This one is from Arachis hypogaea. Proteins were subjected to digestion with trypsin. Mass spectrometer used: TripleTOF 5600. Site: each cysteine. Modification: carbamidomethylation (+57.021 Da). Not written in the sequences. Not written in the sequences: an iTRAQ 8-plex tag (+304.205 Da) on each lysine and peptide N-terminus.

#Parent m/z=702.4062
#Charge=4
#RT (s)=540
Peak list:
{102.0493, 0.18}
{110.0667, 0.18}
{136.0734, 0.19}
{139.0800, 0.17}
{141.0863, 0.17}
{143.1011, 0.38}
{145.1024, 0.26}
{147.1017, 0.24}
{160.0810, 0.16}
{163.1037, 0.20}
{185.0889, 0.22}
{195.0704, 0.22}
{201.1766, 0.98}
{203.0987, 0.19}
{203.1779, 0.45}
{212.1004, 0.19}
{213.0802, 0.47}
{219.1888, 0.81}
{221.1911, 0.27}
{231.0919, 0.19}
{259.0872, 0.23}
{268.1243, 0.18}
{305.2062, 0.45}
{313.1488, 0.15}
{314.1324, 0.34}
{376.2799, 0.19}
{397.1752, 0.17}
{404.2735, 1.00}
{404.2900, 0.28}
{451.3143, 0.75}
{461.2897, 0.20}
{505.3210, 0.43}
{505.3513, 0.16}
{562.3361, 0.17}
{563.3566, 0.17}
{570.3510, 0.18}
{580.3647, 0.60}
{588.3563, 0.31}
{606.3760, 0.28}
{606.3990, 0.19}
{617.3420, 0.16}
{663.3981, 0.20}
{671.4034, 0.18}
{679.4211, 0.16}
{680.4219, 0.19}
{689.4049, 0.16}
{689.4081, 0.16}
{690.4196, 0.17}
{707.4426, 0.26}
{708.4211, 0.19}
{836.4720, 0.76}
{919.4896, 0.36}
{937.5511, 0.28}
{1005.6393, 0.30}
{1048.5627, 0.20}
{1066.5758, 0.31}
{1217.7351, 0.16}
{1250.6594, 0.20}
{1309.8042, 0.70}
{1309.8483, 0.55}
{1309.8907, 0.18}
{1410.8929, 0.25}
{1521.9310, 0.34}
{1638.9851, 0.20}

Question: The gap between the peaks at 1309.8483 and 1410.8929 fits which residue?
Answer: Observed 101.0446, residue mass 101.0477, matched to threonine (T).

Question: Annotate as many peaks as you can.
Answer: 376.2799 (a1), 404.2735 (b1), 451.3143 (y1), 505.3210 (b2), 580.3647 (y2), 588.3563 (b3-H2O), 606.3760 (b3), 679.4211 (y3), 689.4081 (b4-H2O), 836.4720 (b5), 919.4896 (b6-H2O), 1048.5627 (b7-H2O), 1066.5758 (b7), 1250.6594 (b9-H2O), 1309.8483 (y6), 1410.8929 (y7), 1521.9310 (y8-NH3)

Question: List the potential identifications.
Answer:
1) VTTTETETTQTPTKVEK, probability 0.99

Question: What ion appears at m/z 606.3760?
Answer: The peak at m/z 606.3760 is assigned to b3, which represents the first 3 residues (VTT), charge 1+.

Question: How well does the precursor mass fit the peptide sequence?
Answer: The calculated value is m/z 702.4008, and the resulting error is +7.7 ppm.

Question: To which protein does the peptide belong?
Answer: Ferredoxin--NADP reductase, chloroplastic (Ahy_A01g003976, A0A445EUV7), residues 51 to 67.